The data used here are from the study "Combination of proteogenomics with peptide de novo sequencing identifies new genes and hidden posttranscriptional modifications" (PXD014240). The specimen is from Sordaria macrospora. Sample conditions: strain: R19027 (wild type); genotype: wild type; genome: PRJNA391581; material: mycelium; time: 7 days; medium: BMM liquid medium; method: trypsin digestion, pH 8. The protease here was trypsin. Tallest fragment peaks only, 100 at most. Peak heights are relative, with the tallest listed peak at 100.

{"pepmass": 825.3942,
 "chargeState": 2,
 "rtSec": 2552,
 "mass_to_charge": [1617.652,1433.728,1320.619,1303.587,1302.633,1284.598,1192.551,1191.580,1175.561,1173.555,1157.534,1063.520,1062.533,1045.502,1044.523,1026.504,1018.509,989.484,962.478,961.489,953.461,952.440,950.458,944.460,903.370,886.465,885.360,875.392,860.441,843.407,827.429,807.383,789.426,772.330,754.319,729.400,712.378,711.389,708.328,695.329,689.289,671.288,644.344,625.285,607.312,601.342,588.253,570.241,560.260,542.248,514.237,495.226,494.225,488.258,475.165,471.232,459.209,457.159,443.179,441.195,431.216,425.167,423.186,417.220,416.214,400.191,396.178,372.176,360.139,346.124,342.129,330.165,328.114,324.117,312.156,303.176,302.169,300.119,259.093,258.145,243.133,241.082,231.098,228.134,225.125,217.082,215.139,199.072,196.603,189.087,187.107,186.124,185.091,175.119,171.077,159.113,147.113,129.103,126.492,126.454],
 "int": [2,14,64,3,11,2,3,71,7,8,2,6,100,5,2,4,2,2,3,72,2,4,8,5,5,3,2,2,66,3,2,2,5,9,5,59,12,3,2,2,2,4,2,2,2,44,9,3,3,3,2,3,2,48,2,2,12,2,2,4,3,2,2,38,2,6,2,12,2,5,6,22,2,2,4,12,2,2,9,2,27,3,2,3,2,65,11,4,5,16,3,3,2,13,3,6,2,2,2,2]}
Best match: SEIEETTMQLANQR - high, 99%
Molecular formula: C66H112N20O27S | Monoisotopic mass: 1648.7726 Da | Protein's organism: Sordaria macrospora | Order not shown by the fragments: S1-E2
Matched peaks:
y9	1062.533
y8	961.489
y10	1191.580
y7	860.441
b2	217.082
y11	1320.619
y6	729.400
y4	488.258
y5	601.342
y3	417.220
EI internal	243.133
b3	330.165
a2	189.087
y1	175.119
b4	459.209
y2	303.176
EIE internal	372.176
y6-NH3	712.378
EI-CO internal	215.139
b7-H2O	772.330
EE internal	259.093
b5	588.253
y3-NH3	400.191
EET-H2O internal	342.129
y9-NH3	1045.502
y8-NH3	944.460
b8-H2O	903.370
b3-H2O	312.156
b4-H2O	441.195
b2-H2O	199.072
b6-H2O	671.288
y11-NH3	1303.587
a4	431.216
b5-H2O	570.241
a5	560.260
y7-NH3	843.407
EE-H2O internal	241.082
EET internal	360.139
EI-H2O internal	225.125
a3	302.169
y4-NH3	471.232
y9-H2O	1044.523
ET internal	231.098